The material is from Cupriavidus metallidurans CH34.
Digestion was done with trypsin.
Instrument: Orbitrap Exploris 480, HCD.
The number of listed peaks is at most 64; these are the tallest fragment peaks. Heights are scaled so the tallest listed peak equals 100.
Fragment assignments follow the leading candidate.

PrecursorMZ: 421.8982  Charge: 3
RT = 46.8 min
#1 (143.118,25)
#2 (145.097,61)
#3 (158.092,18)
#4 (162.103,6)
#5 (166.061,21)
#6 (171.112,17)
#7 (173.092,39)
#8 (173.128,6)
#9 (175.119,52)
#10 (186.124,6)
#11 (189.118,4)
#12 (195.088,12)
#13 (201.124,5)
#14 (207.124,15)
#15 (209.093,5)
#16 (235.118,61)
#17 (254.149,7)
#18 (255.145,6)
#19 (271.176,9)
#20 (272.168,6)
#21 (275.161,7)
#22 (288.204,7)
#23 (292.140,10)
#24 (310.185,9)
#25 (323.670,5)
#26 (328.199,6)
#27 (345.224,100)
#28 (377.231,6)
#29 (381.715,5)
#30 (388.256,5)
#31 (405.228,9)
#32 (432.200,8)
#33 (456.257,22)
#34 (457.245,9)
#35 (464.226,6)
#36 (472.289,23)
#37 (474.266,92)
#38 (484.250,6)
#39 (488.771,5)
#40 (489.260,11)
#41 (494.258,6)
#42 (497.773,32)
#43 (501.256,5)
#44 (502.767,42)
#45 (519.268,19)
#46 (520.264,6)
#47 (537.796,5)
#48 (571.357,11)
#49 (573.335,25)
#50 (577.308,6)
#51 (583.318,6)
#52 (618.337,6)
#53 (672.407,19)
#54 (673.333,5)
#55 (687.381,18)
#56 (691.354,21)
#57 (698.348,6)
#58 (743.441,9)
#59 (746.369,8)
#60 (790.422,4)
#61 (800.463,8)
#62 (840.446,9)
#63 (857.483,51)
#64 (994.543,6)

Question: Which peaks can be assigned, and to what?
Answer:
175.12 y1
288.20 y2
345.22 y3
474.27 y4
573.34 y5
687.38 y6
800.46 y7
857.48 y8
994.54 y9
497.77 y9^2+
173.09 b2
464.23 b5
577.31 b6
691.35 b7
790.42 b8
158.09 y1-17
271.18 y2-17
328.20 y3-17
456.26 y4-18
457.25 y4-17
488.77 y9-18^2+
489.26 y9-17^2+
673.33 b7-18
145.10 a2
195.09 int(HG)
207.12 int(PH-28)
235.12 int(PH)
292.14 int(PHG)
519.27 int(PHGIN)
618.34 int(PHGINV)

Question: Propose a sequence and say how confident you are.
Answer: ATPHGINVEGLR
P(correct): 0.99
Further peaks fit a co-eluting peptide: VATVSLPR [z=2] - b2 171.11, y4 472.29, y5 571.36, y6 672.41, y7 743.44